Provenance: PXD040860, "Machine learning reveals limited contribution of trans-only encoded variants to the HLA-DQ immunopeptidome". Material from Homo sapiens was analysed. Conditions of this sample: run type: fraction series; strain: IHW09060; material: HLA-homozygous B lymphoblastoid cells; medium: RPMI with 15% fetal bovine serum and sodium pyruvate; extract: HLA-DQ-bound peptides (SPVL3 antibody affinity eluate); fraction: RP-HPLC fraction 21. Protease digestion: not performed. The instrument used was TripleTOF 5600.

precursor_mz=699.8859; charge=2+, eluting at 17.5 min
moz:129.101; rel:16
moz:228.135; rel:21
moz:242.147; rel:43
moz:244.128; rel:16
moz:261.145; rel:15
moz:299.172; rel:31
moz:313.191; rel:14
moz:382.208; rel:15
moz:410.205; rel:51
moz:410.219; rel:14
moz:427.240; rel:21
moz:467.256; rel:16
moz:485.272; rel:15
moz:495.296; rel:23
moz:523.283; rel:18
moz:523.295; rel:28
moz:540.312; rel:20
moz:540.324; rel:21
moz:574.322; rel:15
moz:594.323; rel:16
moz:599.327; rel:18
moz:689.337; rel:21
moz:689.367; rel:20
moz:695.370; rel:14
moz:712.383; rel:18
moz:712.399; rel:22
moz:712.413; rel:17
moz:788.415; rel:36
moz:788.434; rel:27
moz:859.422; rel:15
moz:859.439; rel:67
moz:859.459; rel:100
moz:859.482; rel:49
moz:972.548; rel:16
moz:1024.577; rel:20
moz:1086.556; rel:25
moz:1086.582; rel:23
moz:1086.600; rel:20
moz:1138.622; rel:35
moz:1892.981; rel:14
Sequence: GALANIAVDKANLE
Probability: 0.99
Alternative assignments: nothing close
Molecular formula: C60H103N17O21; Monoisotopic mass: 1397.7514 Da; Precursor error: +4.1 ppm; Matched intensity: 53%; Bond coverage: 9 of 13; Protein: HLA class II histocompatibility antigen, DR alpha chain (HLA-DRA, P01903); Taxon: Homo sapiens; Observed mass: 1397.757 Da; Stretches of unproven order: G1-L3, K10-A11, L13-E14
Fragment annotation:
moz:129.101; rel:16; assignment:?
moz:228.135; rel:21; assignment:int NI
moz:242.147; rel:43; assignment:b3
moz:244.128; rel:16; assignment:int DK
moz:261.145; rel:15; assignment:y2
moz:299.172; rel:31; assignment:int LAN
moz:313.191; rel:14; assignment:b4
moz:382.208; rel:15; assignment:?
moz:410.205; rel:51; assignment:b5-NH3
moz:410.219; rel:14; assignment:?
moz:427.240; rel:21; assignment:b5
moz:467.256; rel:16; assignment:?
moz:485.272; rel:15; assignment:?
moz:495.296; rel:23; assignment:?
moz:523.283; rel:18; assignment:b6-NH3
moz:523.295; rel:28; assignment:?
moz:540.312; rel:20; assignment:b6
moz:540.324; rel:21; assignment:?
moz:574.322; rel:15; assignment:y5
moz:594.323; rel:16; assignment:b7-NH3
moz:599.327; rel:18; assignment:?
moz:689.337; rel:21; assignment:y6
moz:689.367; rel:20; assignment:?
moz:695.370; rel:14; assignment:?
moz:712.383; rel:18; assignment:?
moz:712.399; rel:22; assignment:?
moz:712.413; rel:17; assignment:?
moz:788.415; rel:36; assignment:y7
moz:788.434; rel:27; assignment:?
moz:859.422; rel:15; assignment:?
moz:859.439; rel:67; assignment:?
moz:859.459; rel:100; assignment:y8
moz:859.482; rel:49; assignment:?
moz:972.548; rel:16; assignment:y9
moz:1024.577; rel:20; assignment:b11
moz:1086.556; rel:25; assignment:?
moz:1086.582; rel:23; assignment:y10
moz:1086.600; rel:20; assignment:?
moz:1138.622; rel:35; assignment:b12
moz:1892.981; rel:14; assignment:?